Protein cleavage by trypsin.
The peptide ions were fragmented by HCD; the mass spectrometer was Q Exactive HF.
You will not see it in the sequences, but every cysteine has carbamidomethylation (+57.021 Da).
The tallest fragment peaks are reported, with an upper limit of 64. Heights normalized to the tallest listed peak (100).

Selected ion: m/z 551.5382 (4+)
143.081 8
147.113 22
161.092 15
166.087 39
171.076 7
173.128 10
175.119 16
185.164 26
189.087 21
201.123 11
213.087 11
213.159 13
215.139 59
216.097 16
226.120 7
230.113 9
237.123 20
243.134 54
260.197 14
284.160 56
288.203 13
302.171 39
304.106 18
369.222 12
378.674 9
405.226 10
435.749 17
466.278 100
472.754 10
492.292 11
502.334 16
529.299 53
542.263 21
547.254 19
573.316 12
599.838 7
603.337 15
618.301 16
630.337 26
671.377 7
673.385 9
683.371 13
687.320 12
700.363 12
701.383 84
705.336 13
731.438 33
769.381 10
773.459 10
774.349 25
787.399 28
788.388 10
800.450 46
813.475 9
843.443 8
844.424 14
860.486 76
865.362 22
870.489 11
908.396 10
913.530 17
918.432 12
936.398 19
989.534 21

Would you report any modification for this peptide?
No modifications to list.

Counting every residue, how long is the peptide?
The peptide is 21 residues long.

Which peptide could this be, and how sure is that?
KLASQGDSMSSQLGPIHPPPR (very strong)

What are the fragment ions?
175.119 = y1, 302.171 = y5++, 369.222 = y3, 405.226 = internal GPIH, 435.749 = y8++, 466.278 = y4, 492.292 = y9++, 599.838 = y11++, 603.337 = y5, 687.320 = b14-NH3++, 700.363 = b7, 769.381 = b8-H2O, 787.399 = b8, 813.475 = y7, 870.489 = y8, 918.432 = b9

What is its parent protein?
Far upstream element-binding protein 2 (KHSRP, A0A3Q1NE05), residues 125 to 145.

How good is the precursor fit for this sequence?
With a calculated m/z of 551.5377, the error comes to +1.0 ppm.